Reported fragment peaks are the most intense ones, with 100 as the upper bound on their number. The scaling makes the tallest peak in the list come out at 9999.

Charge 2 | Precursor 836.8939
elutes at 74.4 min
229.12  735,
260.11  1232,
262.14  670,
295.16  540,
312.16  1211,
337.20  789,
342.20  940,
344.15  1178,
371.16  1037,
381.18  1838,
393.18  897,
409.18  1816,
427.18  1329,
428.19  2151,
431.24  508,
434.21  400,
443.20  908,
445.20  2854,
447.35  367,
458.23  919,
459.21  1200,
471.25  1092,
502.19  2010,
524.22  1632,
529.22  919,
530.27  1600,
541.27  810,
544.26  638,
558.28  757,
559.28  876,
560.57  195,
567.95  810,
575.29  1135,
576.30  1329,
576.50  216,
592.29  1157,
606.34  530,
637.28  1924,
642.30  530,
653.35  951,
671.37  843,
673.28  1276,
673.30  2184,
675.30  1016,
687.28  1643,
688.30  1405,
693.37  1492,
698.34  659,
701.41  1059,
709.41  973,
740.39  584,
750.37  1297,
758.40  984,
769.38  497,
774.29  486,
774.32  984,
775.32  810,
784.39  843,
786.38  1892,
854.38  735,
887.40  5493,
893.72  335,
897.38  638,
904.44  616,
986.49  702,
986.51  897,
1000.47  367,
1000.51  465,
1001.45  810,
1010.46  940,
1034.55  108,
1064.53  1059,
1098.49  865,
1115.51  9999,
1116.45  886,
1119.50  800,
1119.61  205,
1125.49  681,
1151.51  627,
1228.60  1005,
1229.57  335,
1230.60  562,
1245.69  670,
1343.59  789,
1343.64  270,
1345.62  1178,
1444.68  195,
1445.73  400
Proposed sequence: EVTDIDILSYMMDK 99%
Mods: none | Error: -0.2 ppm | Intensity explained: 40% | Cleavages seen: 11 of 13 | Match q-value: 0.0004 | Source protein: Flagellar radial spoke protein 3 (RSP3, P12759) | Protein positions: 469-482 | Species: Chlamydomonas reinhardtii | Precursor neutral mass: 1671.773 Da | Order not shown by the fragments: E1-V2, D13-K14
Fragment annotation: {"1115.51": "y9+", "887.40": "y7+", "445.20": "b4+", "673.30": "b6+", "786.38": "b7+", "687.28": "y5+", "524.22": "y4+", "427.18": "b4-H2O+", "312.16": "b3-H2O+", "344.15": "internal DID", "1228.60": "y10+", "758.40": "a7+", "774.32": "y6+", "393.18": "y3+", "986.51": "b9+", "1098.49": "y9-NH3+", "558.28": "b5+", "229.12": "b2+", "262.14": "y2+", "1000.47": "y8+", "1343.64": "y11+", "1444.68": "y12+"}

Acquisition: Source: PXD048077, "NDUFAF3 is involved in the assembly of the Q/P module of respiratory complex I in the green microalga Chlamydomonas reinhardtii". The sample was obtained from Chlamydomonas reinhardtii. Recorded for this sample: material: purified mitochondria; extract: immunoprecipitation eluate. Digestion was done with trypsin. Instrument of acquisition: Q Exactive.